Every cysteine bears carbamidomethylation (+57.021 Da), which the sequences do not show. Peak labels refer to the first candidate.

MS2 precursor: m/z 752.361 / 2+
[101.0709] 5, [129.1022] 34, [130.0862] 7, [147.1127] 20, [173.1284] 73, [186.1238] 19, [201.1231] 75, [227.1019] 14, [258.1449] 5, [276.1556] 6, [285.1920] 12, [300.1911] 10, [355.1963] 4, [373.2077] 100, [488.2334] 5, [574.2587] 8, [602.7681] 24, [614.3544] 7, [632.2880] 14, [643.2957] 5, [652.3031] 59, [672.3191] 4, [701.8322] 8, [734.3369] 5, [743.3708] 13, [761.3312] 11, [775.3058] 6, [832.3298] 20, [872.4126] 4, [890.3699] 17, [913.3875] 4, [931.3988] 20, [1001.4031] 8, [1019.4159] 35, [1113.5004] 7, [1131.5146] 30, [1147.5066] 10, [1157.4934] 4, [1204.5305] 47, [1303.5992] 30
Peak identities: 147.11 is y1+ +K; 276.16 is y2+ +E; 373.21 is y3+ +P; 488.23 is y4+ +D; 632.29 is y6+ +GS; 761.33 is y7+ +E; 890.37 is y8+ +E; 1019.42 is y9+ +E; 1147.51 is y10+ +K; 574.26 is y10++; 1204.53 is y11+ +G; 602.77 is y11++; 1303.60 is y12+ +V; 652.30 is y12++; 701.83 is y13++ +V; 201.12 is b2+ +TV; 300.19 is b3+ +V; 614.35 is b6+ +GKE; 1131.51 is b11+; 129.10 is y1-H2O+; 130.09 is y1-NH3+; 258.14 is y2-H2O+; 355.20 is y3-H2O+; 1001.40 is y9-H2O+; 643.30 is y12-H2O++; 1113.50 is b11-H2O+; 173.13 is a2+; 186.12 is internal-GK; 227.10 is internal-PE; 285.19 is internal-VGK
Rank 1: TVVGKEEEGSDPEK
Confidence: 99%
Modifications: none | Chemical formula: C62H102N16O27 | Monoisotopic mass: 1502.7100 Da | Backbone bonds with an ion: 12 of 13 | Protein's organism: Mus musculus | Residues the ladder does not order: G9-S10

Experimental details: Organism(s): Mus musculus. The protease here was trypsin.